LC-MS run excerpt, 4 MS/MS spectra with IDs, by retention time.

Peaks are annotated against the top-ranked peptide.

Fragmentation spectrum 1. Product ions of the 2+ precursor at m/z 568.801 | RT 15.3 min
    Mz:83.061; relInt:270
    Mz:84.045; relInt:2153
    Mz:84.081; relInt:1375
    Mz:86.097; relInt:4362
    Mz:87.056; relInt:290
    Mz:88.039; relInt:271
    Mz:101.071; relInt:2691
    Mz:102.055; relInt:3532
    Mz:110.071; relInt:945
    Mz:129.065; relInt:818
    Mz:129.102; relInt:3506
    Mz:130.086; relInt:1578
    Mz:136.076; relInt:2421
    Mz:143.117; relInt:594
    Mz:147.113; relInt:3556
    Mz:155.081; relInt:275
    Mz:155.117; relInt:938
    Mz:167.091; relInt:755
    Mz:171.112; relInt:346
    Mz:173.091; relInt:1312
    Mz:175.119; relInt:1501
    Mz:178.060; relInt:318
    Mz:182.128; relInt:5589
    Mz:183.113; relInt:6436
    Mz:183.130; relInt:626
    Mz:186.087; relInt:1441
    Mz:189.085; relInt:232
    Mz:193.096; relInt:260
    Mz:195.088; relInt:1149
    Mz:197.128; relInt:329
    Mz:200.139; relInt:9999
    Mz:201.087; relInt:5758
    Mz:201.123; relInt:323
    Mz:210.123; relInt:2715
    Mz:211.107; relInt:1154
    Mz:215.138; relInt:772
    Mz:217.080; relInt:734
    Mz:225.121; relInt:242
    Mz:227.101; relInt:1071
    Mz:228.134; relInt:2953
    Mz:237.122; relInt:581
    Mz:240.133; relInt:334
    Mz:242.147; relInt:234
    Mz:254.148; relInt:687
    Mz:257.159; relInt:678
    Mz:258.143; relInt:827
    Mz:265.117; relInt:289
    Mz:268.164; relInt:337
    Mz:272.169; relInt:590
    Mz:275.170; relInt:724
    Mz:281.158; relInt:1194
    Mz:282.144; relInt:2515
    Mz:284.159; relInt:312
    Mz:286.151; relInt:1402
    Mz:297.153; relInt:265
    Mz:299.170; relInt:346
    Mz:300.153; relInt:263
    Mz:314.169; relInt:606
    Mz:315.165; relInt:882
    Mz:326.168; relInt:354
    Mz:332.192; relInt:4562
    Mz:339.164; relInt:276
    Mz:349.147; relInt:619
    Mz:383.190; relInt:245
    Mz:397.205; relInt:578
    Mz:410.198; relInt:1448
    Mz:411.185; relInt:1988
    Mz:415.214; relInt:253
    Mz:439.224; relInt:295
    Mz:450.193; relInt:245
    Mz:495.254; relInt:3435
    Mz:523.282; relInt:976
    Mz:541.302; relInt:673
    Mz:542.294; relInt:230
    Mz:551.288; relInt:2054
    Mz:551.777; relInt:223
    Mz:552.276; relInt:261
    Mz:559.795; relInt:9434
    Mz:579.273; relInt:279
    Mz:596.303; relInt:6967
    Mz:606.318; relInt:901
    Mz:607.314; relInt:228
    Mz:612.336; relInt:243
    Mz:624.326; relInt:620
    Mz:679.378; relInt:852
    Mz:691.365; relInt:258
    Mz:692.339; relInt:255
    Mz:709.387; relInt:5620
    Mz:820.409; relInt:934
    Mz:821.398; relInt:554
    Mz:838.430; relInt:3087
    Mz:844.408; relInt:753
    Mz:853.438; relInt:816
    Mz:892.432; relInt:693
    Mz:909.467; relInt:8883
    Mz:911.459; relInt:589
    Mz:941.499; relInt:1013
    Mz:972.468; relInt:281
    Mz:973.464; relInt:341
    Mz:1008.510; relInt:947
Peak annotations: y1+ at 147.113; y2+ at 275.170; y3+ at 332.192; y4+ at 495.254; y5+ at 596.303; y6+ at 709.387; y7+ at 838.430; y8+ at 909.467; b2+ at 228.134; b3+ at 299.170; b5+ at 541.302; y1-H2O+ at 129.102; y1-NH3+ at 130.086; y2-H2O+ at 257.159; y2-NH3+ at 258.143; y3-NH3+ at 315.165; y5-NH3+ at 579.273; y7-NH3+ at 821.398; y8-NH3+ at 892.432; b2-H2O+ at 210.123; b2-NH3+ at 211.107; b3-H2O+ at 281.158; b3-NH3+ at 282.144; b4-H2O+ at 410.198; b4-NH3+ at 411.185; b5-H2O+ at 523.282; b9-NH3+ at 973.464; a1+ at 101.071; a2+ at 200.139; parent-H2O++ at 559.795; int(VA-CO) at 143.117; int(VA) at 171.112; int(AE-CO) at 173.091; int(GQ) at 186.087; int(IT-H2O) at 197.128; int(AE) at 201.087; int(IT) at 215.138; int(TY-CO) at 237.122; int(TY) at 265.117; int(VAE) at 300.153; int(AEI) at 314.169; imm. E-H2O at 84.045; imm. K-NH3 at 84.081; imm. L/I at 86.097; imm. E at 102.055; imm. Y at 136.076
Candidate sequences: {"QVAEITYGQK": "very strong, 99%"}
Protein: Erlin-2 (ERLIN2, O94905)

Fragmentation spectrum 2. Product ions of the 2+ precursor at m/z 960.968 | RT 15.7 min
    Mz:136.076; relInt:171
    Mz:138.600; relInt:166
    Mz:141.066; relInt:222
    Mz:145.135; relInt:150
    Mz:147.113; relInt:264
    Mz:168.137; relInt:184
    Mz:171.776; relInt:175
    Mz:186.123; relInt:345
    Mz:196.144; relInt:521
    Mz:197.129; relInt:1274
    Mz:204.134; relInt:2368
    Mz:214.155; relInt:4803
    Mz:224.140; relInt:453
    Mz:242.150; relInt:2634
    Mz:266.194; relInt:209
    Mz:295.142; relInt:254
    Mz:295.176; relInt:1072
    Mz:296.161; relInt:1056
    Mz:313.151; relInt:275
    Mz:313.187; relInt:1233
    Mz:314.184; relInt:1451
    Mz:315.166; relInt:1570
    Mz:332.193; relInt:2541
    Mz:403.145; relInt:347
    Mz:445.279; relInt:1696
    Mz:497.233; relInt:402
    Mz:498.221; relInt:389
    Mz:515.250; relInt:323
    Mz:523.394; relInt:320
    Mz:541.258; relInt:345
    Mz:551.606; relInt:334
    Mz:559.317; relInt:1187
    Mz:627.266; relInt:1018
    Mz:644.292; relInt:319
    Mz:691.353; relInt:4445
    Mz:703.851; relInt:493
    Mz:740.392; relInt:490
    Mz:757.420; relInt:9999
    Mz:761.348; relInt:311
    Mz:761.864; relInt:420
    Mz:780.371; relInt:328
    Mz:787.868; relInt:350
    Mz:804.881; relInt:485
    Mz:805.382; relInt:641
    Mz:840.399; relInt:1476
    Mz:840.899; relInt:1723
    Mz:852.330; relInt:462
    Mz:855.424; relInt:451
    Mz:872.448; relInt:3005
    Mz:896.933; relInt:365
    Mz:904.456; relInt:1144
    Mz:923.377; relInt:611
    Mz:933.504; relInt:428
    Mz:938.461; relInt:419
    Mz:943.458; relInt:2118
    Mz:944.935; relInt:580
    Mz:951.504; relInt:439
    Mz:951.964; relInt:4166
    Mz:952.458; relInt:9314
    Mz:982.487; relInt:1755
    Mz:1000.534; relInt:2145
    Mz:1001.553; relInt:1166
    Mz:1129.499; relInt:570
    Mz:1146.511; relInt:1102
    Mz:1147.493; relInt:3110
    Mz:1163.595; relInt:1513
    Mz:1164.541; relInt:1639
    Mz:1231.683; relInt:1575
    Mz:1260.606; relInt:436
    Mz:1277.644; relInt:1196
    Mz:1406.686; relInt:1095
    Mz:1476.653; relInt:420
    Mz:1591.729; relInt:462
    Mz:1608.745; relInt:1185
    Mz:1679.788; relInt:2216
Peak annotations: y1+ at 147.113; y2+ at 204.134; y3+ at 332.193; y4+ at 445.279; y5+ at 559.317; y7+ at 757.420; y8+ at 872.448; y9+ at 1000.534; y10+ at 1163.595; y11+ at 1277.644; y12+ at 1406.686; y12++ at 703.851; y13++ at 761.348; y14+ at 1608.745; y14++ at 804.881; y15+ at 1679.788; y15++ at 840.399; y16++ at 896.933; b2+ at 242.150; b3+ at 313.187; b5+ at 515.250; b6+ at 644.292; b13+ at 1476.653; y2-H2O+ at 186.123; y3-H2O+ at 314.184; y3-NH3+ at 315.166; y7-NH3+ at 740.392; y8-NH3+ at 855.424; y11-NH3+ at 1260.606; y14-NH3+ at 1591.729; b2-H2O+ at 224.140; b3-H2O+ at 295.176; b3-NH3+ at 296.161; b5-H2O+ at 497.233; b5-NH3+ at 498.221; b6-NH3+ at 627.266; b10-H2O+ at 1146.511; b10-NH3+ at 1147.493; a2+ at 214.155; parent-H2O++ at 951.964; parent-NH3++ at 952.458; int(PTN-H2O) at 295.142; int(PTN) at 313.151; int(ASDE) at 403.145; imm. Y at 136.076; y14++ 13C at 805.382; y15++ 13C at 840.899
Candidate sequences: {"QIASDENYKDPTNLQGK": "very strong, 99%"}
Protein: Spectrin alpha chain, non-erythrocytic 1 (SPTAN1, Q13813)

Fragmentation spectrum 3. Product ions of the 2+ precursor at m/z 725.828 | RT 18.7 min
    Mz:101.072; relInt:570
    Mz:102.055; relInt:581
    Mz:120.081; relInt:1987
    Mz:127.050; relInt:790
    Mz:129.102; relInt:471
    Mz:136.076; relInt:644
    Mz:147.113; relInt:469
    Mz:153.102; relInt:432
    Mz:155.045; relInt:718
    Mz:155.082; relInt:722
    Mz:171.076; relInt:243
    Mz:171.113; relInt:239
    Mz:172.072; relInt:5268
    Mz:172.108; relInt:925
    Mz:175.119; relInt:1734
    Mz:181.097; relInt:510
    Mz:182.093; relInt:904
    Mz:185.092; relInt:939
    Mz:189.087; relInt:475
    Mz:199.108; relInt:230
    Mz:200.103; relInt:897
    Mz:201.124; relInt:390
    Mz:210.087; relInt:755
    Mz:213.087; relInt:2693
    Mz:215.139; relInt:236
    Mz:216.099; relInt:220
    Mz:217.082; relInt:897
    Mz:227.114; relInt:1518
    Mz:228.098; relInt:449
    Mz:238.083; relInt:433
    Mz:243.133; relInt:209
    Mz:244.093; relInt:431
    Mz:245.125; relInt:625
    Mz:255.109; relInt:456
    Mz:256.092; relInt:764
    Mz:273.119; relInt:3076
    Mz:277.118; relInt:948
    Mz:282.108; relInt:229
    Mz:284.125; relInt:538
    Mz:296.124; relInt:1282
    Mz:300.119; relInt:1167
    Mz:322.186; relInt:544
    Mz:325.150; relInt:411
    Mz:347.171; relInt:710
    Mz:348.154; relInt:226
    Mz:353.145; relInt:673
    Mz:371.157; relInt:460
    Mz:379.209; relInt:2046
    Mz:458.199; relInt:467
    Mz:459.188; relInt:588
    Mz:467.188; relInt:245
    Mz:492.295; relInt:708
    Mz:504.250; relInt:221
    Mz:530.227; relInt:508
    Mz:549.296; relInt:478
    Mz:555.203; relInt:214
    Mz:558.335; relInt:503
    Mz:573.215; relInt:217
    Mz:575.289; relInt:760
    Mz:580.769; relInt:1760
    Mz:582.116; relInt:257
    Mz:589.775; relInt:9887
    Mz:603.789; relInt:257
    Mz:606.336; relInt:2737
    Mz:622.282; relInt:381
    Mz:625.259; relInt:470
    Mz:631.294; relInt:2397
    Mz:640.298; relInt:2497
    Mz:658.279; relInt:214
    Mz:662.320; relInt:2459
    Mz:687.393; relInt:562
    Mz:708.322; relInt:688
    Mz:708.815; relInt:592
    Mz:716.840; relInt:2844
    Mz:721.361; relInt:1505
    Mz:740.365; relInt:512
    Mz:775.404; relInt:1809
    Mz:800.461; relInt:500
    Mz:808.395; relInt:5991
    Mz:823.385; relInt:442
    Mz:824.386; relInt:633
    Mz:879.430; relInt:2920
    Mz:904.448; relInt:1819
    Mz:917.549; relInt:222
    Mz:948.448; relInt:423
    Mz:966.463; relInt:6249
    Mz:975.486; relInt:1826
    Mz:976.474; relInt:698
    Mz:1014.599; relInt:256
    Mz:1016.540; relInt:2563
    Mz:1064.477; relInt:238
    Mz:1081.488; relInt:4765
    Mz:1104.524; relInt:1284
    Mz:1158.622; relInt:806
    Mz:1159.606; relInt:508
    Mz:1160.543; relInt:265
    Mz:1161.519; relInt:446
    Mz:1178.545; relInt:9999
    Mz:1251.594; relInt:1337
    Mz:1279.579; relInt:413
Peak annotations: y1+ at 175.119; y2+ at 322.186; y3+ at 379.209; y4+ at 492.295; y5+ at 606.336; y6+ at 721.361; y7+ at 808.395; y8+ at 879.430; y9+ at 966.463; y10+ at 1081.488; y11+ at 1178.545; y11++ at 589.775; y12+ at 1279.579; y12++ at 640.298; b2+ at 172.072; b3+ at 273.119; y9-H2O+ at 948.448; y11-H2O+ at 1160.543; y11-NH3+ at 1161.519; y11-H2O++ at 580.769; y12-H2O++ at 631.294; b2-NH3+ at 155.045; b3-H2O+ at 255.109; b3-NH3+ at 256.092; b4-NH3+ at 353.145; b5-H2O+ at 467.188; b6-NH3+ at 555.203; b7-H2O+ at 625.259; a3+ at 245.125; int(LG) at 171.113; int(TP-H2O) at 181.097; int(PD-CO) at 185.092; int(TP) at 199.108; int(PD) at 213.087; int(NT) at 216.099; int(PDS-H2O) at 282.108; int(PDS) at 300.119; int(PDSA) at 371.157; int(PDSASD) at 573.215; imm. F at 120.081
Candidate sequences: {"GNTPDSASDNLGFR": "very strong, 99%"}
Protein: Inactive C-alpha-formylglycine-generating enzyme 2 (SUMF2, Q8NBJ7)

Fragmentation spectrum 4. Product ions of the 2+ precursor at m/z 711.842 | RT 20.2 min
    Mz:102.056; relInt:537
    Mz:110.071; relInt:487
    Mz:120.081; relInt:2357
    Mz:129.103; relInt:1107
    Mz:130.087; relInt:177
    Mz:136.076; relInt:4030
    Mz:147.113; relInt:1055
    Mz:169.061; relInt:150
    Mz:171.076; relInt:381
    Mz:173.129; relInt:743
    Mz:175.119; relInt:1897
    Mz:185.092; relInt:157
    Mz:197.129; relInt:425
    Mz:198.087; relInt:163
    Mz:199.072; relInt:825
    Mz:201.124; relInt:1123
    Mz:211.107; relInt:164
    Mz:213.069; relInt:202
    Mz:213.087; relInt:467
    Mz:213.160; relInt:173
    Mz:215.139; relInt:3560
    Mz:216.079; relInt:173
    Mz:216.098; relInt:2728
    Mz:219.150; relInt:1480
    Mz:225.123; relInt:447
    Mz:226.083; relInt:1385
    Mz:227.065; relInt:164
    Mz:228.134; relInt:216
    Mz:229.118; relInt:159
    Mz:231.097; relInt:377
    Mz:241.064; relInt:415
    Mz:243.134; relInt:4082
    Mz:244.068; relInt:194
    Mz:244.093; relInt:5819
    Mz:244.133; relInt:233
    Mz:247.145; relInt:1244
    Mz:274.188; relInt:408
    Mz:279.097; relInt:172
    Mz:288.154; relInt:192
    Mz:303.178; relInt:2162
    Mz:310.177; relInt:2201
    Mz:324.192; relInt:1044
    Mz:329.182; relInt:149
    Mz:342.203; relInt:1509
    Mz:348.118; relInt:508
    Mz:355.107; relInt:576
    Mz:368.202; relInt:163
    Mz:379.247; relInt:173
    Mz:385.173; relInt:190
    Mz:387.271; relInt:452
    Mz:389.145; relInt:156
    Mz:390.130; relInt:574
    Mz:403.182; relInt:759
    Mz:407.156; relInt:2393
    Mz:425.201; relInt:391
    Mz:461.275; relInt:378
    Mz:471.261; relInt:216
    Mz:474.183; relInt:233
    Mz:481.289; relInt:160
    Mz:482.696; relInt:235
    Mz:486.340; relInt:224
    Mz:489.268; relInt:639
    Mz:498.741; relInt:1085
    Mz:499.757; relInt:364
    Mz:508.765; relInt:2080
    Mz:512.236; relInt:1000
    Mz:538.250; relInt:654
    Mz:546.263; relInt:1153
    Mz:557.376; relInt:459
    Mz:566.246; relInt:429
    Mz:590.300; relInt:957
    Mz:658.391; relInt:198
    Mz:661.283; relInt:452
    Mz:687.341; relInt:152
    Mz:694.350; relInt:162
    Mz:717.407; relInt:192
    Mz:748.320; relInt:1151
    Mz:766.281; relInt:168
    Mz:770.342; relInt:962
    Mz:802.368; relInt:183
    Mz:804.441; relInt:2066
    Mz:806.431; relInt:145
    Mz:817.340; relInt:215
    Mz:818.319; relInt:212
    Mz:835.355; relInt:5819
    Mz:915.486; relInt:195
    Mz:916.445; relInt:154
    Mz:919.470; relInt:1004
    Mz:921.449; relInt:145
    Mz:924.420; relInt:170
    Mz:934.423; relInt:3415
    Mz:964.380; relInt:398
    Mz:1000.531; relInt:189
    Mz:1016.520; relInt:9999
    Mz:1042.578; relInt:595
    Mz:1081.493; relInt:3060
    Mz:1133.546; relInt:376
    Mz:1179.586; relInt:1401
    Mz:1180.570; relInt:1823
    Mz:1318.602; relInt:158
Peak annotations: y1+ at 175.119; y2+ at 274.188; y3+ at 387.271; y4+ at 486.340; y5+ at 557.376; y6+ at 717.407; y7+ at 804.441; y8+ at 919.470; y9+ at 1016.520; y9++ at 508.765; y10+ at 1179.586; y10++ at 590.300; b2+ at 244.093; b3+ at 407.156; y9-H2O++ at 499.757; b2-H2O+ at 226.083; b2-NH3+ at 227.065; b3-H2O+ at 389.145; b3-NH3+ at 390.130; a2+ at 216.098; imm. E at 102.056; imm. Y at 136.076
Candidate sequences: {"NEYPDSC(cam)AVLVR": "strong, 90%"}
Protein: Methylthioribulose-1-phosphate dehydratase (APIP, Q96GX9)

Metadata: This one is from Homo sapiens. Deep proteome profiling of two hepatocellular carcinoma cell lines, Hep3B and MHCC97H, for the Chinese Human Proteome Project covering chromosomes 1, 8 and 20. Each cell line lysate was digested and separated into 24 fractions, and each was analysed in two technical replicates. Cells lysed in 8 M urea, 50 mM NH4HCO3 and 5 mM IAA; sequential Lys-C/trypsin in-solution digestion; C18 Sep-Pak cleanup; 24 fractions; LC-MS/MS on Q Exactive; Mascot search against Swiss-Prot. The sample: run type: fraction series; strain: Hep3B; material: cells; health: hepatocellular carcinoma; method: Q Exactive, data-dependent LC-MS/MS; fraction: fraction 21. Peptides were fragmented with HCD.